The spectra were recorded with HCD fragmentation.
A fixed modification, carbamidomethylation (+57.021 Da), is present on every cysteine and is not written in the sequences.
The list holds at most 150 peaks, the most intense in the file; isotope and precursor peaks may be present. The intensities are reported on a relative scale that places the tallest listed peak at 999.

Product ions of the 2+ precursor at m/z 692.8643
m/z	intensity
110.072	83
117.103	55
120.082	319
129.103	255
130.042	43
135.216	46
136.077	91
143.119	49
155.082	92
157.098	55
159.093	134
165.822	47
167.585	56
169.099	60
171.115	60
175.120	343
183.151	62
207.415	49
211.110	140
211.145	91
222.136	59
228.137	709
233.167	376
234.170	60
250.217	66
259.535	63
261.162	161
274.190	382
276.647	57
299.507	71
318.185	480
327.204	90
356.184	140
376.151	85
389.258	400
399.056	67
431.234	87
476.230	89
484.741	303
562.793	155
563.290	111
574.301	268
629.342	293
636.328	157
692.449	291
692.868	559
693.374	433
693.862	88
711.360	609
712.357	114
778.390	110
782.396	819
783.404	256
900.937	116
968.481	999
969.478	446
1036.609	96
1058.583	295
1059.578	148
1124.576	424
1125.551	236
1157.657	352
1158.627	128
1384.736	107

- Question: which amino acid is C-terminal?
  Arginine, i.e. R.

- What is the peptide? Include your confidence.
  LFGVWAHNGEVR (0.99)

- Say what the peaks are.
  110.072,imm H
120.082,imm F
129.103,internal-GV-CO
157.098,internal-GV
159.093,imm W
175.120,y1
233.167,a2
234.170,a2 13C
261.162,b2
274.190,y2
318.185,b3
356.184,y6^2+
476.230,y8-NH3^2+
484.741,y8^2+
562.793,y10^2+
563.290,y10^2+ 13C
574.301,y5
636.328,y11^2+
692.868,precursor^2+
693.374,precursor^2+ 13C
711.360,y6
712.357,y6 13C
782.396,y7
783.404,y7 13C
968.481,y8
969.478,y8 13C
1124.576,y10
1384.736,precursor

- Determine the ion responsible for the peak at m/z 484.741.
  The annotation at m/z 484.741 is y8^2+, which stands for the last 8 residues (WAHNGEVR), charge 2+.

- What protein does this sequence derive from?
  Protocadherin beta-15 (PCDHB15, Q9Y5E8), residues 614 to 625 (not unique: other genes encoding it, 13).

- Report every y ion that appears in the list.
  y1, y2, y5, y6, y7, y8, y10 and y11.

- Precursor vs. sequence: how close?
  The calculated value is m/z 692.8597, and the resulting error is +6.7 ppm.